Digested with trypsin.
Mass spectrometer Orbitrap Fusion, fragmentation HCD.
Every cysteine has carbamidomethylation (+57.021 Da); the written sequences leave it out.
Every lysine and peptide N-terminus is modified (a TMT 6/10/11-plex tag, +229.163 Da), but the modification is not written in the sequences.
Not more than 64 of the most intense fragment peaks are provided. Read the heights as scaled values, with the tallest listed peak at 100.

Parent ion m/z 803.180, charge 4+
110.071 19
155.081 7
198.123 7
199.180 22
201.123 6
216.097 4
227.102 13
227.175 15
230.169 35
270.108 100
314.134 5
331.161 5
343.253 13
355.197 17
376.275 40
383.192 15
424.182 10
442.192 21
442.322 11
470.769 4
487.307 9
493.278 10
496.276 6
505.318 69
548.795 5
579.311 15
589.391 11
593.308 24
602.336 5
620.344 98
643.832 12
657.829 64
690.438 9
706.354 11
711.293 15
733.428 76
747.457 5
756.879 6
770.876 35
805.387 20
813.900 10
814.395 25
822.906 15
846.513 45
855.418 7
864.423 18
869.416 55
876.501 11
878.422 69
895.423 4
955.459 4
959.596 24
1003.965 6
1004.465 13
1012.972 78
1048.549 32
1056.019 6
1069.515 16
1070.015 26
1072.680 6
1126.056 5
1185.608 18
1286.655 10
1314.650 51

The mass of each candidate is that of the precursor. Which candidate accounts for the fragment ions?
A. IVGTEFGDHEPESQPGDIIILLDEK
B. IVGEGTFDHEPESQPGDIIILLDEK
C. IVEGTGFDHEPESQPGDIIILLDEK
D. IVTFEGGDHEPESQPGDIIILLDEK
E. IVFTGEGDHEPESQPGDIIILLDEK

Pick E, IVFTGEGDHEPESQPGDIIILLDEK.

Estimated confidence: 99%
Identified fragments:
- y1 +K, 376.275
- y2 +E, 505.318
- y3 +D, 620.344
- y4 +L, 733.428
- y5 +L, 846.513
- y6 +I, 959.596
- y7 +I, 1072.680
- b1 +I, 343.253
- b2 +V, 442.322
- b3 +F, 589.391
- b4 +T, 690.438
- b5 +G, 747.457
- b6 +E, 876.501
- b8 +GD, 1048.549
- b9 +H, 1185.608
- b9++, 593.308
- b10 +E, 1314.650
- b10++, 657.829
- b11++ +P, 706.354
- b12++ +E, 770.876
- b13++ +S, 814.395
- b14++ +Q, 878.422
- b16++ +PG, 955.459
- b17++ +D, 1012.972
- b18++ +I, 1069.515
- b19++ +I, 1126.056
- y2-H2O, 487.307
- y3-H2O, 602.336
- b13-H2O++, 805.387
- b14-H2O++, 869.416
- b17-H2O++, 1003.965
- b17-NH3++, 1004.465
- a10, 1286.655
- int. PG, 155.081
- int. II-CO, 199.180
- int. SQ, 216.097
- int. EP, 227.102
- int. II, 227.175
- int. PGD, 270.108
- int. PES, 314.134
- int. PGDI, 383.192
- int. PESQ, 442.192
- int. PGDII, 496.276
- imm. H, 110.071
- cleaved tag, 230.169
- b18++ iso1, 1070.015